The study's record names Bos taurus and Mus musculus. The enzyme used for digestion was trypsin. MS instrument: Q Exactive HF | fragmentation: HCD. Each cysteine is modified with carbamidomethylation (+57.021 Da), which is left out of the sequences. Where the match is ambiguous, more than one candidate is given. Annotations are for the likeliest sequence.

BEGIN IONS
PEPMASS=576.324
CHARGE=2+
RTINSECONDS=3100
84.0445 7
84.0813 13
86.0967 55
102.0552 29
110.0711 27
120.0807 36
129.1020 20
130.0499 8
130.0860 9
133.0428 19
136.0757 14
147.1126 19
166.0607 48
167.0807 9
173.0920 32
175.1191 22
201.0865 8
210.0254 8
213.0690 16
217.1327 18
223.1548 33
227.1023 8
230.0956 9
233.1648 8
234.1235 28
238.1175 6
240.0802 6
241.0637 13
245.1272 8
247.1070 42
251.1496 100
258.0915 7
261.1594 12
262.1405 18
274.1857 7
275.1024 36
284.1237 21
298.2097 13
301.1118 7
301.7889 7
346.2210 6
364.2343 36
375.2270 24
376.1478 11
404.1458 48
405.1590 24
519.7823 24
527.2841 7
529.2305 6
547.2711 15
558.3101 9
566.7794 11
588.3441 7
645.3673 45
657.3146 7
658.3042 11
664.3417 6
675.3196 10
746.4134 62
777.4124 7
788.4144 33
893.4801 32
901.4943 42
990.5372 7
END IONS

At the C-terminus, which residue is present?
Lysine, K.

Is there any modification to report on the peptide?
No, none.

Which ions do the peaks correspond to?
147.11: y1 +K, 262.14: y2 +D, 375.23: y3 +L, 547.27: y5 +GD, 788.41: y7 +LQ, 901.49: y8 +L, 519.78: y9^2+ +H, 251.15: b2 +IH, 364.23: b3 +L, 129.10: y1-18, 130.09: y1-17, 657.31: y6-18, 658.30: y6-17, 346.22: b3-18, 588.34: b5-17, 645.37: b6-17, 223.15: a2, 301.11: int. QGD, 84.04: immonium Q-17, 84.08: immonium K-17, 86.10: immonium L/I, 110.07: immonium H

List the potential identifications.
{"IHLLQGDLDK": "confident, 99%"}

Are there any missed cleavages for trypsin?
The peptide contains none.

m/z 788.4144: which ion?
At m/z 788.4144 the ion is y7, which denotes the last 7 residues (LQGDLDK), charge 1+.

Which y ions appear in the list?
y1, y2, y3, y5, y7, y8 and y9.